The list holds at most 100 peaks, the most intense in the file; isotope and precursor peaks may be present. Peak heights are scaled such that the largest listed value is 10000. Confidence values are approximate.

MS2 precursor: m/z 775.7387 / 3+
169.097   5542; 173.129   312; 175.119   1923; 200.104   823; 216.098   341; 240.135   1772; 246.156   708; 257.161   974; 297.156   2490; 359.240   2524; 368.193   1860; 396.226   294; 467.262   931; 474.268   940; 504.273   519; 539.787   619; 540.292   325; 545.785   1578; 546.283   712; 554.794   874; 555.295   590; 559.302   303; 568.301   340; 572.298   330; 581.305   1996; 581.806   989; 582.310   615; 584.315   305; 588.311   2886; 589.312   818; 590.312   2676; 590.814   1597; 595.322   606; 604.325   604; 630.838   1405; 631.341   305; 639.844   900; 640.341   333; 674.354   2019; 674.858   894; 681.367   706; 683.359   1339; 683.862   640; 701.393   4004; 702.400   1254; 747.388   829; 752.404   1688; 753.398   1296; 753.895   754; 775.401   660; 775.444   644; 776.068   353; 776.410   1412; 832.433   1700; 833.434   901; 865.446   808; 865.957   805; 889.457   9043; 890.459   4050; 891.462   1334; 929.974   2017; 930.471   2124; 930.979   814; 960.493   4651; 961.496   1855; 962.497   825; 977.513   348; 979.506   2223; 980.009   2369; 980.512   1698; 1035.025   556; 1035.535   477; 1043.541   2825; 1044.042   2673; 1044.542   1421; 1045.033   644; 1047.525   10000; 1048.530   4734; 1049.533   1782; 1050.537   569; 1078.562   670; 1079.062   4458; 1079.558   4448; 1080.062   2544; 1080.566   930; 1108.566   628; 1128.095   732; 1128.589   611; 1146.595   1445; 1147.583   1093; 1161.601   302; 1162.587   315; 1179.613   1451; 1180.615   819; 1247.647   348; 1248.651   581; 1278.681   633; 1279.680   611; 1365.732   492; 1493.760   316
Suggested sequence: APAQVERPGATTVSAGMLNDIAR
ID confidence: 0.99
PTMs: none
Theoretical neutral mass: 2324.1907 Da
Bonds covered: 19 of 22
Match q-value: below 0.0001
Source protein: Beta sliding clamp (Pden_2834, A1B5X4)
Residues: 57-79
Neutral mass: 2324.194 Da
Residues whose order the peaks leave open: A1-P2, P8-A10
Peak labels: 169.097 b2+, 175.119 y1+, 200.104 AQ internal, 216.098 SAG internal, 240.135 b3+, 246.156 y2+, 297.156 PAQ internal, 359.240 y3+, 368.193 b4+, 396.226 PAQV internal, 467.262 b5+, 474.268 y4+, 539.787 b11++, 540.292 b11++ isotope, 581.305 b12-H2O++, 581.806 b12-H2O++ isotope, 582.310 b12-H2O++ 2nd isotope, 588.311 y5+, 589.312 y5+ isotope, 590.312 b12++, 590.814 b12++ isotope, 630.838 b13-H2O++, 631.341 b13-H2O++ isotope, 639.844 b13++, 640.341 b13++ isotope, 674.354 b14-H2O++, 674.858 b14-H2O++ isotope, 681.367 PAQVER internal, 683.359 b14++, 683.862 b14++ isotope, 701.393 y6+, 702.400 y6+ isotope, 747.388 b16++, 752.404 b7+, 832.433 y7+, 833.434 y7+ isotope, 865.446 y17++, 889.457 y8+, 890.459 y8+ isotope, 891.462 y8+ 2nd isotope, 929.974 y18++, 930.471 y18++ isotope, 930.979 y18++ 2nd isotope, 960.493 y9+, 961.496 y9+ isotope, 962.497 y9+ 2nd isotope, 977.513 b10+, 979.506 y19++, 980.009 y19++ isotope, 980.512 y19++ 2nd isotope, 1035.025 y20-NH3++, 1035.535 y20-NH3++ isotope, 1043.541 y20++, 1044.042 y20++ isotope, 1044.542 y20++ 2nd isotope, 1047.525 y10+, 1048.530 y10+ isotope, 1049.533 y10+ 2nd isotope, 1050.537 y10+ 3rd isotope, 1078.562 b11+, 1079.062 y21++, 1079.558 y21++ isotope, 1080.062 y21++ 2nd isotope, 1080.566 y21++ 3rd isotope, 1146.595 y11+, 1161.601 b12-H2O+, 1162.587 b12-NH3+, 1179.613 b12+, 1180.615 b12+ isotope, 1247.647 y12+, 1278.681 b13+, 1279.680 b13+ isotope, 1493.760 b16+

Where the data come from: The specimen is from Paracoccus denitrificans PD1222. Experimental condition: strain: PD1222; material: cells; time: mid-exponential phase; extract: SDS lysate, tryptic peptides (SP3). Cleavage enzyme: trypsin. The mass spectrometer was Q Exactive.